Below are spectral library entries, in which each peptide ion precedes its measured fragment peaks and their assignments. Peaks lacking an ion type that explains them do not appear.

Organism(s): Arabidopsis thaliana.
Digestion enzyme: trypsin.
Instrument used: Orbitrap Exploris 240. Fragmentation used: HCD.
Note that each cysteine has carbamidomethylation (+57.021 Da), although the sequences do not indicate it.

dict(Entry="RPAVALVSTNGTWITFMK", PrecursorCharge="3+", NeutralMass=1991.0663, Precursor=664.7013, peak_list=[(120.081,54,"Imm-F"),(129.103,15,"y1-H2O"),(130.087,11,"y1-NH3"),(147.113,25,"y1"),(159.092,34,"Imm-W"),(169.098,6,"internal PA"),(171.077,6,"internal ST-H2O"),(187.109,7,"internal VS"),(189.088,7,"internal ST"),(216.100,6,"internal TN"),(249.125,6,"internal TF"),(278.155,14,"y2"),(304.700,9,"b6++"),(354.234,8,"b7++"),(397.749,7,"b8++"),(424.270,6,"b4"),(425.222,14,"y3"),(495.305,41,"b5"),(526.271,29,"y4"),(580.398,17,"a6"),(608.391,100,"b6"),(639.355,21,"y5"),(679.467,19,"a7"),(707.461,44,"b7"),(776.483,15,"b8-H2O"),(777.463,7,"b8-NH3"),(794.493,18,"b8"),(825.436,23,"y6"),(877.524,6,"b9-H2O"),(895.523,6,"b9"),(926.474,10,"y7"),(983.505,24,"y8"),(1080.530,8,"y9-NH3"),(1097.545,14,"y9"),(1167.654,6,"b12"),(1181.576,5,"y10-NH3"),(1198.595,6,"y10"),(1268.617,6,"y11-NH3"),(1285.624,8,"y11")])
Estimated confidence: 0.99